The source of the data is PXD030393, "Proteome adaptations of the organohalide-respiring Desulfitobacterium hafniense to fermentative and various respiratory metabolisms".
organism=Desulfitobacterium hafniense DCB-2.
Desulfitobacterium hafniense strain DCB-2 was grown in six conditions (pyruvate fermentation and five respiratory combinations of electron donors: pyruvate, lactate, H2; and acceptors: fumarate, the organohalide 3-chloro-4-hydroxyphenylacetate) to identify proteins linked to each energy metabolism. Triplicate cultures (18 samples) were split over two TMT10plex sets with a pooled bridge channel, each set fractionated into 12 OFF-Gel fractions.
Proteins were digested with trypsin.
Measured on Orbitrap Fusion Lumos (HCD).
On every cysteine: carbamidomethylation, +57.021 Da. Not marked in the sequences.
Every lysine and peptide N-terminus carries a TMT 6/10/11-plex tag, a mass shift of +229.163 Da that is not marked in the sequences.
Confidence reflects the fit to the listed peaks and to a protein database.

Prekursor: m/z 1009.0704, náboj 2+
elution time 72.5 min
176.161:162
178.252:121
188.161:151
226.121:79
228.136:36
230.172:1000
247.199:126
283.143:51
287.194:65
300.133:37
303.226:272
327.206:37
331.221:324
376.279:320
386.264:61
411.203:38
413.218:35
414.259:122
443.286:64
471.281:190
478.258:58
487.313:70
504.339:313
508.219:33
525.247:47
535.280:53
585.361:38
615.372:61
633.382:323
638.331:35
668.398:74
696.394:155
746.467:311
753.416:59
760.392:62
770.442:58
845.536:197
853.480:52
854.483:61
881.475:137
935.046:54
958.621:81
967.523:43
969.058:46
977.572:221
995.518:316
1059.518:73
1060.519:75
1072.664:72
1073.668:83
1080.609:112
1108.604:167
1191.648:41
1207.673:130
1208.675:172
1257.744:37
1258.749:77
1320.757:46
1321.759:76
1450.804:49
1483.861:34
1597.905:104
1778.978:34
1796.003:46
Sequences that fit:
#1 TM[+15.9949]GPQGQNIVIEQK (99%)
PTMs: oxidation on M2
Calculated monoisotopic mass: 2016.1080 Da
Intensity explained: 73%
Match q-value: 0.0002
Source protein: 60 kDa chaperonin (Dhaf_0716, B8FVZ4)
Location: 34-47
Precursor neutral mass: 2016.126 Da
Residues whose order the peaks leave open: P4-Q5, G6-Q7
Peaks accounted for:
- cleaved tag, 230.172
- internal-GPQ, 283.143
- internal-GQN, 300.133
- a1, 303.226
- internal-NIV, 327.206
- b1, 331.221
- y1, 376.279
- internal-PQGQ, 411.203
- internal-GQNI, 413.218
- b2-CH4SO, 414.259
- b3-CH4SO, 471.281
- b2, 478.258
- y2-NH3, 487.313
- y2, 504.339
- internal-PQGQN, 525.247
- b3, 535.280
- y3-H2O, 615.372
- y3, 633.382
- internal-PQGQNI, 638.331
- b5-CH4SO, 696.394
- y4, 746.467
- b6-CH4SO, 753.416
- b5, 760.392
- y12^2, 770.442
- y5, 845.536
- b7-CH4SO, 881.475
- y6, 958.621
- b8-CH4SO, 995.518
- b8, 1059.518
- b8 iso1, 1060.519
- y7, 1072.664
- y7 iso1, 1073.668
- b9-CH4SO, 1108.604
- b10-CH4SO, 1207.673
- b10-CH4SO iso1, 1208.675
- y9, 1257.744
- b11-CH4SO, 1320.757